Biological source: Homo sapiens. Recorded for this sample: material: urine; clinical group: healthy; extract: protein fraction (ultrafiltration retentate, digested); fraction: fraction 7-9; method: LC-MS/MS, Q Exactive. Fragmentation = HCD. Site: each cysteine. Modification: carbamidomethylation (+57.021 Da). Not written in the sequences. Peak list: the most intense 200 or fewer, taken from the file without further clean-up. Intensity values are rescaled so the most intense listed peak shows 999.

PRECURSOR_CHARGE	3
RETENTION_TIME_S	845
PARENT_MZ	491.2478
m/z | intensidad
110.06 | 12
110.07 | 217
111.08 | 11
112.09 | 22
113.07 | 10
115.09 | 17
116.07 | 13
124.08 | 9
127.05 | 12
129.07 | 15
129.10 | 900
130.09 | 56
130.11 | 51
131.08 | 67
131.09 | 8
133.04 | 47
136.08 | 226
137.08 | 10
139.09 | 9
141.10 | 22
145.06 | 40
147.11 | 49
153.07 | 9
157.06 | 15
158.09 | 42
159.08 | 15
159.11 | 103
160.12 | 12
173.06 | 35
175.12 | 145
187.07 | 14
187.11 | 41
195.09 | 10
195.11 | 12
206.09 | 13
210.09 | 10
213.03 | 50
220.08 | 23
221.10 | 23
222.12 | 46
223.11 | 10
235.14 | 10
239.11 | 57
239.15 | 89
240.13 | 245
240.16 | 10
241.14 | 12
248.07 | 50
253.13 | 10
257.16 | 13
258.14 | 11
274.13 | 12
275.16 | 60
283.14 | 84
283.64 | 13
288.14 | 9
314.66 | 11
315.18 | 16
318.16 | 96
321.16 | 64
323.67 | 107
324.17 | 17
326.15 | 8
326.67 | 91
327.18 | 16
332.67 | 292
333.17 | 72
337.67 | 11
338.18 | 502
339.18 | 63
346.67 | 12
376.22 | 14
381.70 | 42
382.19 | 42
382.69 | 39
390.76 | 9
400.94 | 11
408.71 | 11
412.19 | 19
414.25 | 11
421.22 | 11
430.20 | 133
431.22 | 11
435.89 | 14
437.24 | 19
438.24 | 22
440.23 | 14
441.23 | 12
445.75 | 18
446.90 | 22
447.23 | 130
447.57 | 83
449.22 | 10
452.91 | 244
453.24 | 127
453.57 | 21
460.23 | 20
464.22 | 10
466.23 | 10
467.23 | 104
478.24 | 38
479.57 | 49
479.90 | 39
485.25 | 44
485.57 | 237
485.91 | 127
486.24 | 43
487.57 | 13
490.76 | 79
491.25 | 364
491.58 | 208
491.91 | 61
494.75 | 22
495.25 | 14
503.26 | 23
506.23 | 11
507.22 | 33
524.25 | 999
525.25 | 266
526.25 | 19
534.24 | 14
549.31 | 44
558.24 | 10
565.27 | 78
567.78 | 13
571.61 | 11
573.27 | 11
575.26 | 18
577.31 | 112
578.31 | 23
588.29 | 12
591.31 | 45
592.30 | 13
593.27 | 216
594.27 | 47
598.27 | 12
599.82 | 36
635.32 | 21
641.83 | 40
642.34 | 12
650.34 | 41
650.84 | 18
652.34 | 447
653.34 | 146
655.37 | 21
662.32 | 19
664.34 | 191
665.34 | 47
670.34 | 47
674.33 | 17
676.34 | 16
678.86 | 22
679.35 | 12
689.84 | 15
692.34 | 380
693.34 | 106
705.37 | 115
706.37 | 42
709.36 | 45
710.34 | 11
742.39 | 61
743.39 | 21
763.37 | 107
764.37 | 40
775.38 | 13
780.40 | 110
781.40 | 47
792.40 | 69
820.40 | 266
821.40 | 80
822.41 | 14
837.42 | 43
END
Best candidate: DGTRYVQKGEYR (confidence 0.99)
Modified residues: none; Monoisotopic mass: 1470.7215 Da; Error: +0.0 ppm; Intensity explained: 63%; From protein: CD44 antigen (CD44, P16070); Organism: Homo sapiens; Observed mass: 1470.722 Da
Assignments: 524.25 y4+, 338.18 y2+, 652.34 y5+, 692.34 b6+, 491.25 p+++, 820.40 b7+, 525.25 y4+ isotope, 452.91 y11+++, 485.57 p-NH3+++, 136.08 immonium Y, 593.27 b5+, 491.58 p+++ isotope, 664.34 a6+, 653.34 y5+ isotope, 175.12 y1+, 430.20 b4+, 485.91 p-NH3+++ isotope, 453.24 y11+++ isotope, 780.40 y6+, 763.37 y6-NH3+, 693.34 b6+ isotope, 467.23 y3+, 318.16 y5-NH3++, 326.67 y5++, 821.40 b7+ isotope, 565.27 a5+, 792.40 a7+, 131.08 int. GT-CO, 321.16 y2-NH3+, 339.18 y2+ isotope, 491.91 p+++ 2nd isotope, 665.34 a6+ isotope, 594.27 b5+ isotope, 781.40 y6+ isotope, 670.34 y11-NH3++, 591.31 y9-NH3++, 485.25 p-H2O+++, 486.24 p-NH3+++ 2nd isotope, 382.19 y6-NH3++, 381.70 y6-H2O++, 158.09 y1-NH3+, 650.34 y10++, 145.06 a2+, 641.83 y10-NH3++, 764.37 y6-NH3+ isotope, 382.69 y6-NH3++ isotope, 478.24 int. GTRY, 599.82 y9++, 173.06 b2+, 507.22 y4-NH3+, 503.26 b9++, 112.09 immonium R-NH3, 494.75 b9-NH3++, 678.86 y11++, 453.57 y11+++ 2nd isotope, 635.32 y5-NH3+, 412.19 b4-H2O+, 526.25 y4+ 2nd isotope, 575.26 b5-H2O+, 650.84 y10++ isotope, 674.33 b6-H2O+, 315.18 int. GTR, 327.18 y5++ isotope, 159.08 int. GT, 187.07 int. GE, 495.25 b9-NH3++ isotope, 257.16 int. QK, 567.78 b10++, 679.35 y11++ isotope, 346.67 b6++, 421.22 int. TRY, 506.23 y4-H2O+, 337.67 b6-H2O++, 449.22 y3-H2O+, 137.08 immonium Y isotope